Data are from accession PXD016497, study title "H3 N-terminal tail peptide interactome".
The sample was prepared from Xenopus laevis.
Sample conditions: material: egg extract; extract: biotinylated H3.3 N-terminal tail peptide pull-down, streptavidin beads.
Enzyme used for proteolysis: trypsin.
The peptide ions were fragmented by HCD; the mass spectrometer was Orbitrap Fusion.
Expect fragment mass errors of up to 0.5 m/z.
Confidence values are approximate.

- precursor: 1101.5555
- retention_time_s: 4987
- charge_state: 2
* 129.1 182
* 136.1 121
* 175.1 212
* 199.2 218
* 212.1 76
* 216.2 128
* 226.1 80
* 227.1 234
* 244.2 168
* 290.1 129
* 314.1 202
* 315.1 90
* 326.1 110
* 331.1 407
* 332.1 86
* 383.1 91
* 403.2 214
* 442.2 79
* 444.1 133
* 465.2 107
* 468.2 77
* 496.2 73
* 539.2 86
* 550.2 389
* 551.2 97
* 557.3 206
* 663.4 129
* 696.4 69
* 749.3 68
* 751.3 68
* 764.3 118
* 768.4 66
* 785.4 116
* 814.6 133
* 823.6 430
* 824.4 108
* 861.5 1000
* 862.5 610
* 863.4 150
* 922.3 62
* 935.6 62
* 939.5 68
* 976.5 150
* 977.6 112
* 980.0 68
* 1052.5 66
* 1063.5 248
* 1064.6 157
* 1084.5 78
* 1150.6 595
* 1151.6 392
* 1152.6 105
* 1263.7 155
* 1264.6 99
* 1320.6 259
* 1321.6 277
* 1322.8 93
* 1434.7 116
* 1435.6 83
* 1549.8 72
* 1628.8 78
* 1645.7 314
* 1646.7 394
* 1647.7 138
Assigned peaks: 175.1 = y1 +R, 290.1 = y2 +D, 403.2 = y3 +L, 550.2 = y4 +F, 663.4 = y5 +L, 764.3 = y6 +T, 861.5 = y7 +P, 976.5 = y8 +D, 1063.5 = y9 +S, 1150.6 = y10 +S, 1263.7 = y11 +L, 1320.6 = y12 +G, 1434.7 = y13 +N, 1645.7 = y15 +PN, 823.6 = y15++, 227.1 = b2 +LL, 314.1 = b3 +S, 442.2 = b4 +Q, 557.3 = b5 +D, 768.4 = b7 +PN, 939.5 = b9 +NG, 1052.5 = b10 +L, 1628.8 = y15-NH3, 539.2 = b5-H2O, 751.3 = b7-NH3, 922.3 = b9-NH3, 199.2 = a2, 551.2 = y4 isotope, 862.5 = y7 isotope, 977.6 = y8 isotope, 1064.6 = y9 isotope, 1151.6 = y10 isotope, 1264.6 = y11 isotope, 1435.6 = y13 isotope, 1646.7 = y15 isotope
Candidate sequences:
  LLSQDPNNGLSSDPTLFLDR - almost certain, 99%
Formula: C95H152N26O34; Calculated mass: 2201.0964 Da; Bonds covered: 17 of 19; Precursor neutral mass: 2201.096 Da